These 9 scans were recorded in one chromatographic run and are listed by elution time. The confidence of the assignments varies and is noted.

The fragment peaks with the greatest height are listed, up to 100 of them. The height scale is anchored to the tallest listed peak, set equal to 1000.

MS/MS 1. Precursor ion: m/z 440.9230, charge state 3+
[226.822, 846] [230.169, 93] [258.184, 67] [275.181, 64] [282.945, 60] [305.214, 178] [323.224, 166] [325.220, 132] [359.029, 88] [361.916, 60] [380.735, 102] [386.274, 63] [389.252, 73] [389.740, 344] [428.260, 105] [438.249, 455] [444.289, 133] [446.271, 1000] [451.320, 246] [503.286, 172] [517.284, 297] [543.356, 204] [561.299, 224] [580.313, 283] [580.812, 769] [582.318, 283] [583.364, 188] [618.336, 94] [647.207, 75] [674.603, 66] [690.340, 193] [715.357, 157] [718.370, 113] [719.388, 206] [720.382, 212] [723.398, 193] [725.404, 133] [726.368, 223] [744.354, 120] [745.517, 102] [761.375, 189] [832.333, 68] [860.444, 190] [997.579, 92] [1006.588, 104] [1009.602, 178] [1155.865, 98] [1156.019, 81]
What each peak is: y(3) +TIR at 389.252, y(4) +G at 446.271, y(5) +N[+0.9840] at 561.299, y(6) +E at 690.340, y(7) +A at 761.375, y(8) +V at 860.444, b(4)++ at 380.735, b(5)++ +N[+0.9840] at 438.249, b(7)++ +GT at 517.284, y(4)-H2O at 428.260, y(7)-NH3 at 744.354, b(2)-NH3 at 543.356, whole tag at 305.214
Proposed peptide: [+304.2071]-RVAEN[+0.9840]GTIR
Probability correct: 99%
Intensity explained: 35%
Cleavages seen: 7 of 8

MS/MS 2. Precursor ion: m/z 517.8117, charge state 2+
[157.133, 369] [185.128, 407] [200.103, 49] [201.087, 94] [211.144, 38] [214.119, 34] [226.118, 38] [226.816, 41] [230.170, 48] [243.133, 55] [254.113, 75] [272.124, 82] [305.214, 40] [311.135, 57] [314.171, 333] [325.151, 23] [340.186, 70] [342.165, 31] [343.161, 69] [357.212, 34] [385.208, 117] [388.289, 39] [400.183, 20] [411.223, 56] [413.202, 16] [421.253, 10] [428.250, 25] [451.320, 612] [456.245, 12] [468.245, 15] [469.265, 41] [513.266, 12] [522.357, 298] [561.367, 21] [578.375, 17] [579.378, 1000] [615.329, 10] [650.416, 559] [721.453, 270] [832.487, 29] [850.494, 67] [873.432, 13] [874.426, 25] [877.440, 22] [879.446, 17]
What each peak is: y(1) +K[+304.2071] at 451.320, y(2) +A at 522.357, y(3) +G at 579.378, y(4) +A at 650.416, y(5) +A at 721.453, y(6) +E at 850.494, b(2) +AL at 185.128, b(3) +E at 314.171, b(4) +A at 385.208, b(5) +A at 456.245, b(6) +G at 513.266, y(3)-H2O at 561.367, y(6)-H2O at 832.487, a(2) at 157.133, a(4) at 357.212, a(5) at 428.250, int. AAG at 200.103, int. EA at 201.087, int. LE at 243.133, int. EAA-H2O at 254.113, int. EAA at 272.124, whole tag at 305.214
Proposed peptide: ALEAAGAK[+304.2071]
Probability correct: 99%
Intensity explained: 86%
Cleavages seen: 6 of 7

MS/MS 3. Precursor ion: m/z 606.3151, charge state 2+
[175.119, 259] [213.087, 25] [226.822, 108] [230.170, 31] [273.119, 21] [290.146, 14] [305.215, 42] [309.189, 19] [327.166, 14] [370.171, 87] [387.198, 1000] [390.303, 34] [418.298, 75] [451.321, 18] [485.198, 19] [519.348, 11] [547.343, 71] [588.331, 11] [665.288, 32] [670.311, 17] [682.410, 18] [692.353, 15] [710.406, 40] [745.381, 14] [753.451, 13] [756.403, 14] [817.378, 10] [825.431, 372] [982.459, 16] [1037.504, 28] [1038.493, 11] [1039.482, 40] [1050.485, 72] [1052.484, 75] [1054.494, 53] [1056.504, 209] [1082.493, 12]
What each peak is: y(1) +R at 175.119, y(2) +N[+0.9840] at 290.146, y(3) +P at 387.198, y(5) +YD at 665.288, b(1) +[+304.2071]-L at 418.298, b(2) +E at 547.343, b(3) +Y at 710.406, b(4) +D at 825.431, b(6) +PN[+0.9840] at 1037.504, y(2)-NH3 at 273.119, y(3)-NH3 at 370.171, y(4)-NH3 at 485.198, a(1) at 390.303, a(2) at 519.348, a(3) at 682.410, int. DP at 213.087, whole tag at 305.215
Proposed peptide: [+304.2071]-LEYDPN[+0.9840]R
Probability correct: 50%
Competing matches: [+304.2071]-IEYDPN[+0.9840]R (50%)
The I/L forms fit the peaks equally well.

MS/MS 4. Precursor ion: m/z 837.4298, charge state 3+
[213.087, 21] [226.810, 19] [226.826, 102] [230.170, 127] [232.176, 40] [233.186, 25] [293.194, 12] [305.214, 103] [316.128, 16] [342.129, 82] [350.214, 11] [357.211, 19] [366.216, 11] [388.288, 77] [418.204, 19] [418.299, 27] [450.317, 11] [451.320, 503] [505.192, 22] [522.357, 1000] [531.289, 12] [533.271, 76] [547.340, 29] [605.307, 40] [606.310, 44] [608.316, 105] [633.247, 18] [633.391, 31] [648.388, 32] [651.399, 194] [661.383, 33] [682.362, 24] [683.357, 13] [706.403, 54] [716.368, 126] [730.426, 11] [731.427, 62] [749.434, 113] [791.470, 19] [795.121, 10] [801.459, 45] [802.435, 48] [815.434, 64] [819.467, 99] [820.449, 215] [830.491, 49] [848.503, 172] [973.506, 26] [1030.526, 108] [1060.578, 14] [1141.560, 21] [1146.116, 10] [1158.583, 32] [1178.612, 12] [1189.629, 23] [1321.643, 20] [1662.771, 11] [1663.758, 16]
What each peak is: y(3) +NQ[+0.9840]R at 418.204, y(4) +I at 531.289, y(6) +GQ at 716.368, y(7) +V at 815.434, y(9) +SA at 973.506, y(10) +G at 1030.526, y(11) +Q at 1158.583, y(12) +Y at 1321.643, y(15) +PDE at 1662.771, b(1) +[+304.2071]-L at 418.299, b(2) +E at 547.340, b(3) +T at 648.388, b(4) +T at 749.434, b(5) +V at 848.503, b(7) +PD at 1060.578, b(8) +E at 1189.629, y(11)-NH3 at 1141.560, b(4)-H2O at 731.427, b(5)-H2O at 830.491, int. PDE at 342.129, int. PDEY at 505.192, int. PDEYQ at 633.247, whole tag at 305.214
Proposed peptide: [+304.2071]-LETTVPDEYQGSAVGQINQ[+0.9840]R
Probability correct: 80%
Competing matches: [+304.2071]-LETTVPDEYQGSAVGQIN[+0.9840]QR (20%)
The fragments leave the site open.

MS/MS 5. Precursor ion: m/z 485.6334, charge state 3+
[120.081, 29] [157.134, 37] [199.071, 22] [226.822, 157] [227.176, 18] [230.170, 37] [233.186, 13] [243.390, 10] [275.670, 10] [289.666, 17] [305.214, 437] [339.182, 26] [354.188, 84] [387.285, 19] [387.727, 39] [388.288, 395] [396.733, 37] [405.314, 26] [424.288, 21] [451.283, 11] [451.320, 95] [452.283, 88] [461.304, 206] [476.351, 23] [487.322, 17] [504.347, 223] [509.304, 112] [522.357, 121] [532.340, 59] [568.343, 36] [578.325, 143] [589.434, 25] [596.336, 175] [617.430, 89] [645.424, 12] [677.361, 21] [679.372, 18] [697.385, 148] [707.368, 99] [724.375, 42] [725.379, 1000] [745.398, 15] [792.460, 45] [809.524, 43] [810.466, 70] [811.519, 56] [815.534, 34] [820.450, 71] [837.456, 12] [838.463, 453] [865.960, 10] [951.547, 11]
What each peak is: no assignments
Proposed peptide: unknown

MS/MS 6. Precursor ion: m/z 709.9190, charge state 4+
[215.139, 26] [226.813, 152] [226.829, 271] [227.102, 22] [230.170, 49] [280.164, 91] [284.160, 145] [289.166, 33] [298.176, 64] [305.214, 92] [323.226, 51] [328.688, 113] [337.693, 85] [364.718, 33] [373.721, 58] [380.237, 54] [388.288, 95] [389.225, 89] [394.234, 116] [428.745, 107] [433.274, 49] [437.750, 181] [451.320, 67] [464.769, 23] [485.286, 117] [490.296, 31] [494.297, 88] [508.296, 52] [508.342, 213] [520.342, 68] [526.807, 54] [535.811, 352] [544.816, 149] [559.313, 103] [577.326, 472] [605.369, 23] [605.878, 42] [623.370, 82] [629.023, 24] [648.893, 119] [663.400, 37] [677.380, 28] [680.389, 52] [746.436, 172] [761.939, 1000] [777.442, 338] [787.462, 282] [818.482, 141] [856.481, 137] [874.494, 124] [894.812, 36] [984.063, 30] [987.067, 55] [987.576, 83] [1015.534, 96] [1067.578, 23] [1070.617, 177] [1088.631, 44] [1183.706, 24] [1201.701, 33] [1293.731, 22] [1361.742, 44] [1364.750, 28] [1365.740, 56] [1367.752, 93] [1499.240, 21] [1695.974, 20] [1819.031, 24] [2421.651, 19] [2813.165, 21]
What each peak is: y(1) +K[+304.2071] at 451.320, y(2) +G at 508.342, y(3) +N[+0.9840] at 623.370, y(4) +G at 680.389, y(5) +P at 777.442, y(5)++ at 389.225, y(7)++ +SK[+304.2071] at 648.893, y(9)++ +PE at 761.939, y(9)+++ at 508.296, y(10)++ +I at 818.482, b(1) +[+304.2071]-Q at 433.274, b(2) +G at 490.296, b(3) +S at 577.326, b(5) +PL at 787.462, b(6) +S at 874.494, b(7) +L at 987.576, b(8) +T at 1088.631, b(9) +L at 1201.701, b(3)-H2O at 559.313, b(6)-H2O at 856.481, b(8)-H2O at 1070.617, b(9)-H2O at 1183.706, int. LT at 215.139, int. PE at 227.102, int. SPL-H2O at 280.164, int. SPL at 298.176, int. SK[+304.2071] at 520.342, int. PESK[+304.2071] at 746.436, whole tag at 305.214
Proposed peptide: [+304.2071]-QGSPLSLTLIPESK[+304.2071]PGN[+0.9840]GK[+304.2071]
Probability correct: 99%
Intensity explained: 58%
Cleavages seen: 15 of 18

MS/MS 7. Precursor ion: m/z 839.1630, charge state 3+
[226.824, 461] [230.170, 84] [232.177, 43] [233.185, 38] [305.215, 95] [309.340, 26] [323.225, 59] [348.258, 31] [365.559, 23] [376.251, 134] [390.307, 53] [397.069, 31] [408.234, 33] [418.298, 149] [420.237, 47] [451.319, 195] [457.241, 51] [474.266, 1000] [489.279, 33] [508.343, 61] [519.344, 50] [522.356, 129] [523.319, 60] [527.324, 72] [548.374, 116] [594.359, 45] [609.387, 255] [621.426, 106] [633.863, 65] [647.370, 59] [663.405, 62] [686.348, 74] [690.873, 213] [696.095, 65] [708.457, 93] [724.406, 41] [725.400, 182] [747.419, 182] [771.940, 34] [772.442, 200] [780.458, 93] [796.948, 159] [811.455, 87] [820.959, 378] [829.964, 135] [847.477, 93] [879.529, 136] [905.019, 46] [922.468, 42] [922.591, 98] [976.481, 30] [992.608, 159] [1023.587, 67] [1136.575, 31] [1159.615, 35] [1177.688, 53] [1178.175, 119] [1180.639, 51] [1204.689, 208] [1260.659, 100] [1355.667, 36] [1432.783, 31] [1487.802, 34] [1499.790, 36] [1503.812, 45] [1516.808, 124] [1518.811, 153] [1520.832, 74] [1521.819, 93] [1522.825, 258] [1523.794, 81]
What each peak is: y(1) +K[+304.2071] at 451.319, y(2) +A at 522.356, y(3) +S at 609.387, y(4) +V at 708.457, y(6) +TL at 922.591, b(1) +[+304.2071]-A at 376.251, b(4)++ +MK[+304.2071]N at 527.324, b(7)++ +PDD at 690.873, b(8)++ +L at 747.419, b(9)++ +V at 796.948, b(10)++ +T at 847.477, b(2)-H2O at 489.279, b(14)-H2O++ at 1023.587, a(1) at 348.258, whole tag at 305.215
Proposed peptide: [+304.2071]-AMK[+304.2071]NPDDLVTLVSAK[+304.2071] with an M+1 precursor
Probability correct: 99%
Intensity explained: 24%
Cleavages seen: 10 of 14

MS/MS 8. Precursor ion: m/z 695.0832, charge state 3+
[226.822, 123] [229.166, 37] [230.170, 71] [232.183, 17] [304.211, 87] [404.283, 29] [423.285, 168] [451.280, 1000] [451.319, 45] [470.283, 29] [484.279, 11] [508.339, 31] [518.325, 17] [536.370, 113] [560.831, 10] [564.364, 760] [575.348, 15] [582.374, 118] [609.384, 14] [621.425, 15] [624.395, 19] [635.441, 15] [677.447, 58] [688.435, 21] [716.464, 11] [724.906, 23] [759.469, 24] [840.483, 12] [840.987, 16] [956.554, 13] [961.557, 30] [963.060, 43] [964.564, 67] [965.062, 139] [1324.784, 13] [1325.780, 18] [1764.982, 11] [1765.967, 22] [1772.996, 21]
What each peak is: y(1) +K[+304.2071] at 451.319, y(3) +AL at 635.441, y(10) at 1324.784, y(14)++ at 840.483, b(1) +[+304.2071]-V at 404.283, b(2) +N at 518.325, b(3) +G at 575.348, b(4) +I at 688.435, b(5) +A at 759.469, y(14)++ M+1 at 840.987, y(10) M+1 at 1325.780
Proposed peptide: [+304.2071]-VNGIAPGAILTDALK[+304.2071] with a sodium ion in place of a proton (+21.982 Da); the site is not settled
Probability correct: 40%

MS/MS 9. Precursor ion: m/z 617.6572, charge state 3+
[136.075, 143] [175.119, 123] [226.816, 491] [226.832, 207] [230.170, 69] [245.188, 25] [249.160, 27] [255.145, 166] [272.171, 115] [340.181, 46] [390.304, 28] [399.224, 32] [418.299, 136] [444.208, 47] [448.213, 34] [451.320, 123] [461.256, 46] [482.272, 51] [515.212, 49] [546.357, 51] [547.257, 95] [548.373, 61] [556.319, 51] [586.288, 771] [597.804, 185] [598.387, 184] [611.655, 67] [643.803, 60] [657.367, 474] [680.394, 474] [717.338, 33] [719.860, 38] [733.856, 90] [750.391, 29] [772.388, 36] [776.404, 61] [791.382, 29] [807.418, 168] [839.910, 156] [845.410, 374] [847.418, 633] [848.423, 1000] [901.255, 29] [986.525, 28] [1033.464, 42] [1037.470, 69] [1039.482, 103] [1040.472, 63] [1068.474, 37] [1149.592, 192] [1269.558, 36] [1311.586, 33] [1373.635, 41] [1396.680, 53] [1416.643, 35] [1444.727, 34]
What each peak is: y(1) +R at 175.119, y(2) +P at 272.171, y(5) +GNL at 556.319, y(6) +T at 657.367, y(8)++ +TD[+21.9819] at 448.213, y(10)++ +YL at 586.288, y(11)++ +D at 643.803, y(12)++ +F at 717.338, b(1) +[+304.2071]-L at 418.299, b(3) +FD at 680.394, y(2)-NH3 at 255.145, y(4)-NH3 at 482.272, y(12)-NH3 at 1416.643, a(1) at 390.304, prec-H2O+++ at 611.655, int. YLTD[+21.9819] at 515.212, imm Y at 136.075
Proposed peptide: [+304.2071]-LFDYLTDTGNLPR plus a sodium ion in place of a proton (+21.982 Da), site not determined
Probability correct: 90%

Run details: Digestion of the proteins employed trypsin. Run on Orbitrap Fusion Lumos.